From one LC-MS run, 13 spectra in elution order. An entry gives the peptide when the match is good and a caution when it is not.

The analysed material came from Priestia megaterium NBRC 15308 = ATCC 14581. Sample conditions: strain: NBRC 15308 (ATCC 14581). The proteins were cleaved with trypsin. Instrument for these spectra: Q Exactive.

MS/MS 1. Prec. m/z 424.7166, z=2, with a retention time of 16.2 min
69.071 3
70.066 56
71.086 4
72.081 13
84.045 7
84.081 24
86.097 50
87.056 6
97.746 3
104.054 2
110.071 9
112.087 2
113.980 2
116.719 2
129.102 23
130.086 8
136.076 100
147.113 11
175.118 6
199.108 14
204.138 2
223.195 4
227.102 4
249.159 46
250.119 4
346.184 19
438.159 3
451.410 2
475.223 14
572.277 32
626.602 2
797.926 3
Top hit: YLPENGR 0.60; alternatively other 0.40
Labelled peaks:
immonium Y	136.076
immonium P	70.066
immonium L/I	86.097
a2	249.159
y5	572.277
y3	346.184
internal PE-CO	199.108
y4	475.223
immonium E-H2O	84.045
immonium N	87.056
y1	175.118
internal PE	227.102
immonium R-NH3	112.087

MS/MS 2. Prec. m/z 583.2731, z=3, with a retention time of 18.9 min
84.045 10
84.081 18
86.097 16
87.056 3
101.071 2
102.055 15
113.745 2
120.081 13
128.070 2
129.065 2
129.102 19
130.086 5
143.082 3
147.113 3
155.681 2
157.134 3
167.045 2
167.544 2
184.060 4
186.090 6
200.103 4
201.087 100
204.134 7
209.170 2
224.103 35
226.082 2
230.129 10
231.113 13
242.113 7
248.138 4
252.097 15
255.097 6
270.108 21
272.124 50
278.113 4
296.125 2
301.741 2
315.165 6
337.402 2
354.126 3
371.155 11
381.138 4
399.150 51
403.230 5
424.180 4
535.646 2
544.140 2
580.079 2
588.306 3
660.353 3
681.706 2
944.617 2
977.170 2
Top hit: unknown

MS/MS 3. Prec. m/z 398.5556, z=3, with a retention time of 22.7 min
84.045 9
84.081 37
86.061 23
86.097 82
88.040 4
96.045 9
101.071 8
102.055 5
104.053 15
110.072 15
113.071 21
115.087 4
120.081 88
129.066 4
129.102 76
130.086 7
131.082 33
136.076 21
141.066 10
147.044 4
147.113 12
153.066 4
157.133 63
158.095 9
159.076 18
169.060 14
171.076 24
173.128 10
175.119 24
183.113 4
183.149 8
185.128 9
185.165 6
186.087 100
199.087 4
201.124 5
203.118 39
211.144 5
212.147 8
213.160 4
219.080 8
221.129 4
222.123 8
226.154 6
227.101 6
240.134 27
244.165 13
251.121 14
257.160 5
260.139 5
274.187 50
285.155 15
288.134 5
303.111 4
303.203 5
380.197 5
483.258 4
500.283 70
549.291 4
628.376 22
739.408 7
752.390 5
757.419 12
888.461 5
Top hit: AIGTVEEIHPK 0.55; alternatively other 0.45
Labelled peaks:
immonium L/I	86.097
y1-H2O	129.102
a2	157.133
immonium K-NH3	84.081
immonium H	110.072
y2	244.165
y1	147.113
immonium E-H2O	84.045
b2	185.128
y1-NH3	130.086
y2-H2O	226.154
y6	752.390
immonium E	102.055
Another precursor seems to contribute: GTFMEKPEVR/3 at m/z 398.54, with b2 159.076, y1 175.119, y2 274.187, y4 500.283, y5 628.376, y6 757.419, y7 888.461

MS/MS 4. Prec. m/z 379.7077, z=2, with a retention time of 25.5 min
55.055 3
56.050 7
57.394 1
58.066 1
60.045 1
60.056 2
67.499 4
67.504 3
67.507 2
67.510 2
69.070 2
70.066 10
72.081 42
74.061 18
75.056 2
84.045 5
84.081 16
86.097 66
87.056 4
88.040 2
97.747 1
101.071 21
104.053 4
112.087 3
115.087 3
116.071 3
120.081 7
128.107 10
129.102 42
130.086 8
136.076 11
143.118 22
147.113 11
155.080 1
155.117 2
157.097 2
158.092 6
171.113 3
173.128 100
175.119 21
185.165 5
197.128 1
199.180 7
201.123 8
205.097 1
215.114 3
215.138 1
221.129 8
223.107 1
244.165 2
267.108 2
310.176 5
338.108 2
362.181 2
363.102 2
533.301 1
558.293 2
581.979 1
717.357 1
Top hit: unassigned

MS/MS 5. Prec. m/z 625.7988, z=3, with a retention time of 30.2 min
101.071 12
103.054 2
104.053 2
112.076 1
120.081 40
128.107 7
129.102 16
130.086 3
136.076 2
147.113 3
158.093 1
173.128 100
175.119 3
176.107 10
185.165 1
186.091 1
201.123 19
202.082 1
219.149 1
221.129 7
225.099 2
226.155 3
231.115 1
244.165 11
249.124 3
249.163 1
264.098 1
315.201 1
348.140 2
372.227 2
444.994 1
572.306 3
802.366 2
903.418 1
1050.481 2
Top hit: unidentified

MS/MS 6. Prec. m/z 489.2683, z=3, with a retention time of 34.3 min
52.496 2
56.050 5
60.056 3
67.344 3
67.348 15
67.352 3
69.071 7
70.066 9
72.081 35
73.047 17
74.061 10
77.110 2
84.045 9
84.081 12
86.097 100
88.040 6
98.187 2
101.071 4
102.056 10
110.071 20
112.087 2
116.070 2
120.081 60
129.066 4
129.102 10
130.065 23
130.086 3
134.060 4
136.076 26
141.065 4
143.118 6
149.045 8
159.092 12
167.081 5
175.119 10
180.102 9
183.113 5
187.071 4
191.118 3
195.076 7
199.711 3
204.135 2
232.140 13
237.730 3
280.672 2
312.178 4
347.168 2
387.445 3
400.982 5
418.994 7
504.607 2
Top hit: unassigned

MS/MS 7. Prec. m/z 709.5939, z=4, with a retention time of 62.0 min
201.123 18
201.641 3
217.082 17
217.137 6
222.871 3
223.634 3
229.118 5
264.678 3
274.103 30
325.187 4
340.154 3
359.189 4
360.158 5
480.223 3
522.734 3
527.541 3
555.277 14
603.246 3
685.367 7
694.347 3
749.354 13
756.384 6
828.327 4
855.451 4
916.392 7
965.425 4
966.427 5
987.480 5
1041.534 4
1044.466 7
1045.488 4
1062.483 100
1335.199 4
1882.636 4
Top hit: SISEGLTADSKDLELDVPSEGHSSYAK 0.60; alternatively other 0.40
Labelled peaks:
y10	1062.483
internal SEG	274.103
b2	201.123
internal SE	217.082
y5	555.277
y7	749.354
y10-H2O	1044.466
internal DL	229.118
y9	965.425
y10-H2O^2	522.734

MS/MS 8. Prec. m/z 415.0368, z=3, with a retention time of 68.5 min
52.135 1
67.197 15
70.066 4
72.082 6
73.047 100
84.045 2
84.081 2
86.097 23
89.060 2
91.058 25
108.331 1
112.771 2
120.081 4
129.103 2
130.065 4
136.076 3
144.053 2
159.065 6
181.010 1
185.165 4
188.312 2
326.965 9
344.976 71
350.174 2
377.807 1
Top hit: none found

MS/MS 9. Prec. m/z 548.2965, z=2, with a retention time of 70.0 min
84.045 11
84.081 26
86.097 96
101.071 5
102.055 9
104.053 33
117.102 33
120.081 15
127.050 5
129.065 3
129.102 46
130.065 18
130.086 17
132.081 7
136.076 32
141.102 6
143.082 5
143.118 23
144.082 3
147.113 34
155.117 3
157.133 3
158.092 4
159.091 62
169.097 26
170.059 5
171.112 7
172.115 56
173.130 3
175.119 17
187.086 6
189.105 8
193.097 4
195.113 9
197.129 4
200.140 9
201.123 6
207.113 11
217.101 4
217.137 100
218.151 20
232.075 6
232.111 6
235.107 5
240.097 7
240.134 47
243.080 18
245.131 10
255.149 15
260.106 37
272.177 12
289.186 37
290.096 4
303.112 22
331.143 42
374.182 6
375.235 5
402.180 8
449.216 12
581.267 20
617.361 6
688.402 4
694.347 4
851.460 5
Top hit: MIYALESLR 0.70; alternatively other 0.30
Labelled peaks:
a2	217.137
immonium L/I	86.097
immonium M	104.053
immonium Y	136.076
y1	175.119
immonium E-H2O	84.045
b2	245.131
immonium E	102.055
y5	617.361
y7	851.460
y3	375.235
y6	688.402
y1-NH3	158.092

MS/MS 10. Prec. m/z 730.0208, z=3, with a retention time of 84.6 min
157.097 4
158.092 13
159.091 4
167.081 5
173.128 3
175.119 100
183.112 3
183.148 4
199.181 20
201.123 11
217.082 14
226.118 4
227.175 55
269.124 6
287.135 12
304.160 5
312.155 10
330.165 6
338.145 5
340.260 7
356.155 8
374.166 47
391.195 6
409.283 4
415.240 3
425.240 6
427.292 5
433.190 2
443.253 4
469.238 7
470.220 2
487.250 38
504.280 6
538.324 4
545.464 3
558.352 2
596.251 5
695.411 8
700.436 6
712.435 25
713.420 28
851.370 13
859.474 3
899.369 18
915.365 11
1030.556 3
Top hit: unidentified

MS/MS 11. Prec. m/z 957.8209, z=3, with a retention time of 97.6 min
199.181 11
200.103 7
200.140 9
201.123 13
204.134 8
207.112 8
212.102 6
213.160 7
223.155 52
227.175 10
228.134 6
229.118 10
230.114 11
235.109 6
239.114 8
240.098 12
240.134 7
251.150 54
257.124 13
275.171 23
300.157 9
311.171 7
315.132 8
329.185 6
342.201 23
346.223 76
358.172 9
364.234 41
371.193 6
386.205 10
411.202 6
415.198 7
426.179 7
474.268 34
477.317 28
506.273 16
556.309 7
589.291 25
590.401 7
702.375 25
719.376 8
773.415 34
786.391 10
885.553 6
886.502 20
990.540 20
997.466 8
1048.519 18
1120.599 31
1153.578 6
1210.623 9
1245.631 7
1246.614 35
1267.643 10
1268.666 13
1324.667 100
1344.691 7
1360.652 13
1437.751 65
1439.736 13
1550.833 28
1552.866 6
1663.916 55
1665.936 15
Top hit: no reliable match
Part of the spectrum fits: HILILGGGYGGLLTAMTAR/2 at m/z 957.54, with b2 251.150, b3 364.234, b4 477.317, b5 590.401, y10 990.540, y12 1210.623, y13 1267.643, y14 1324.667, y15 1437.751, y16 1550.833, y17 1663.916

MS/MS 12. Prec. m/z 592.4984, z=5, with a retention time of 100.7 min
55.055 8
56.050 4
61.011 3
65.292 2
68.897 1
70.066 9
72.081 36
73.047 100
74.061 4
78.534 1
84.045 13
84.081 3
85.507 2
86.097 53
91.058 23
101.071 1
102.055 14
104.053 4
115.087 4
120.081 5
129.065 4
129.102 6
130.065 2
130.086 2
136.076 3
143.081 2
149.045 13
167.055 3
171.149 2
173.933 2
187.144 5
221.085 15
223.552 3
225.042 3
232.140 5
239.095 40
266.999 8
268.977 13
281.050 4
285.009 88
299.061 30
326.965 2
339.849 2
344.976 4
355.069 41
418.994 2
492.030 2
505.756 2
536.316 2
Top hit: unidentified

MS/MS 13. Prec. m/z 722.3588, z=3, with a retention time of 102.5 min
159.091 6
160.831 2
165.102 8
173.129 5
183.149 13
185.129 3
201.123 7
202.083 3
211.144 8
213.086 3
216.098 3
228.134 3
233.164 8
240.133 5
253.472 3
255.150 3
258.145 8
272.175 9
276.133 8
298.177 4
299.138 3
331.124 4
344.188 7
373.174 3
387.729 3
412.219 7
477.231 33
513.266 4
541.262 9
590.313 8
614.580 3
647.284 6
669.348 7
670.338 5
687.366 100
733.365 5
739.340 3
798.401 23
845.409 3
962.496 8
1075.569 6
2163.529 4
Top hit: WLTDMVESGAIFQPLSNEK 0.90
Modified residues: none | Bonds covered: 6 of 18 | Source protein: 2-oxoglutarate dehydrogenase E1 component (sucA, A0A0B6AC52) | Location: 170-188
Labelled peaks:
y6	687.366
y4	477.231
y7-NH3	798.401
internal PL-CO	183.149
internal PLSNE	541.262
a2	272.175
internal FQ	276.133
y2-H2O	258.145
internal PL	211.144
y8	962.496
y5	590.313
internal LS	201.123
y6^2	344.188
y6-H2O	669.348
internal PLSN	412.219
y9	1075.569
b5	647.284
immonium W	159.091
y6-NH3	670.338
internal LS-CO	173.129
internal PLS	298.177
internal SNE	331.124
internal SN	202.083
internal SGA	216.098
y3-NH3	373.174
internal AI	185.129